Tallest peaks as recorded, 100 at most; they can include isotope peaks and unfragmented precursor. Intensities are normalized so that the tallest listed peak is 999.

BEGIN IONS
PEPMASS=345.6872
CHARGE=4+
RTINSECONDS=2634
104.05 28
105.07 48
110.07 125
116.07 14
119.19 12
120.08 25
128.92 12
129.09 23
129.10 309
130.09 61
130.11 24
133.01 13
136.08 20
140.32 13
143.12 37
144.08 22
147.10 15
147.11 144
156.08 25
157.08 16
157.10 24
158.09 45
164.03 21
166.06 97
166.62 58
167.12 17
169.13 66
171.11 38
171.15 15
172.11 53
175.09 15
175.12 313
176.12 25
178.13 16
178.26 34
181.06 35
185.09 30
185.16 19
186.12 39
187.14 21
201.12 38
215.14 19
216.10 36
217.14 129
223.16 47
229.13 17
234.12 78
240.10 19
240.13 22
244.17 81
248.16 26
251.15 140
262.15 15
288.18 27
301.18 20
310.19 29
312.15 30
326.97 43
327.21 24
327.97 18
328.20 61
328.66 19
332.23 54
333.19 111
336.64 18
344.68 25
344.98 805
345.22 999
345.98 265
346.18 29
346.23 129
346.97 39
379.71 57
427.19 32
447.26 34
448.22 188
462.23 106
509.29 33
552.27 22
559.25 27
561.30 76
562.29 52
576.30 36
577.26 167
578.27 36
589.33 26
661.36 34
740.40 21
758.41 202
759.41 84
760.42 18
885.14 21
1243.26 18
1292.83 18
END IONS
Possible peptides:
  SQGVIHPVDDGKK, 99%
Formula: C59H98N18O20
Backbone bonds with an ion: 7 of 12
Assigned peaks: y1 = 147.11, y3 = 332.23, y3(2+) = 166.62, y4 = 447.26, y5 = 562.29, y6 = 661.36, y7 = 758.41, y7(2+) = 379.71, b2 = 216.10, y1-H2O = 129.10, y1-NH3 = 130.09, y7-H2O = 740.40, PVDD internal = 427.19, immonium H = 110.07, y1-H2O M+1 = 130.11, y3(2+) M+1 = 167.12, y7 M+1 = 759.41, y7 M+2 = 760.42

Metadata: The sample: organism: Saccharomyces cerevisiae. The protease used was trypsin. Fragmentation method: HCD.